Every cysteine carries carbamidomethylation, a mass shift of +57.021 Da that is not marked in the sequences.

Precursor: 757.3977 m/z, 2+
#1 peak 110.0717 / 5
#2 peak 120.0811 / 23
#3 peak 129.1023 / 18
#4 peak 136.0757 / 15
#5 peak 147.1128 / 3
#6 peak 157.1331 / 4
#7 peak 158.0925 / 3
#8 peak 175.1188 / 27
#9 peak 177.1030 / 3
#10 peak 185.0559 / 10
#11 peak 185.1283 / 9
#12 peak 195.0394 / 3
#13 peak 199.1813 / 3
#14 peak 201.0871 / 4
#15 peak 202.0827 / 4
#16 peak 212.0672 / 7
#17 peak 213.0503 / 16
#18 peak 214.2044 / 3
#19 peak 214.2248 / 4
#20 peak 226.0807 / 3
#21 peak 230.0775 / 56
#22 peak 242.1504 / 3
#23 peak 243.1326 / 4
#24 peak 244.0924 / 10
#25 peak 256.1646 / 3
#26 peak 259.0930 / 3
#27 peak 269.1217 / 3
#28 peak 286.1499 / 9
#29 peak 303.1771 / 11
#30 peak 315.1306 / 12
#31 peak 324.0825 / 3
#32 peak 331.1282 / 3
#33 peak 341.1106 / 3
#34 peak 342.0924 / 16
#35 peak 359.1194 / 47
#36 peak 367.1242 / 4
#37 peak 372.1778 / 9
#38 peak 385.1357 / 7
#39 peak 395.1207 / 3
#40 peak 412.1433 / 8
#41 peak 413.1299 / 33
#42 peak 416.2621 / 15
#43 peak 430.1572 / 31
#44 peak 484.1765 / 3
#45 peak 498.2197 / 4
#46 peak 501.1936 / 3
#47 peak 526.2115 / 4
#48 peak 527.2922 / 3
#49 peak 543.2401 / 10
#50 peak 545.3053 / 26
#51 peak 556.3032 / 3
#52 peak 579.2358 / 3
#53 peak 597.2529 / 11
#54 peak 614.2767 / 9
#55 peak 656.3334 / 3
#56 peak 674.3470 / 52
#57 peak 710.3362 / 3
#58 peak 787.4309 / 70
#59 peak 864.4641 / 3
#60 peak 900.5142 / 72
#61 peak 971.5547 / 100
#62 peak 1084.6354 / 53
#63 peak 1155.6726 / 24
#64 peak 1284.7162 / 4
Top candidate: DNEALALIEEIQR (99%)
Formula: C64H108N18O24; Error: +1.6 ppm; Share of listed intensity explained: 86%; Bond coverage: 11 of 12; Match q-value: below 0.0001; Protein: Guanine nucleotide exchange factor VAV2 (DPMN_146761, A0A9D4F6F7); Taxon: Dreissena polymorpha; Residues whose order the peaks leave open: D1-N2
Labelled peaks:
157.1331 int(AL-CO)
158.0925 y1-NH3
175.1188 y1
185.1283 int(AL)
201.0871 int(EA)
202.0827 a2
212.0672 b2-H2O
213.0503 b2-NH3
226.0807 int(NE-H2O)
230.0775 b2
242.1504 int(IQ)
243.1326 int(IE)
244.0924 int(NE)
256.1646 int(ALA)
259.0930 int(EE)
286.1499 y2-NH3
303.1771 y2
315.1306 int(NEA)
331.1282 a3
341.1106 b3-H2O
342.0924 b3-NH3
359.1194 b3
372.1778 int(IEE)
412.1433 b4-H2O
413.1299 b4-NH3
416.2621 y3
430.1572 b4
526.2115 b5-NH3
527.2922 y4-H2O
543.2401 b5
545.3053 y4
597.2529 b6-NH3
614.2767 b6
656.3334 y5-H2O
674.3470 y5
710.3362 b7-NH3
787.4309 y6
900.5142 y7
971.5547 y8
1084.6354 y9
1155.6726 y10
1284.7162 y11

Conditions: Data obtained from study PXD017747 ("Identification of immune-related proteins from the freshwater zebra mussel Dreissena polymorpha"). Origin (species): Dreissena polymorpha. Peptides were generated by digestion with trypsin. Mass spectrometer: Q Exactive HF.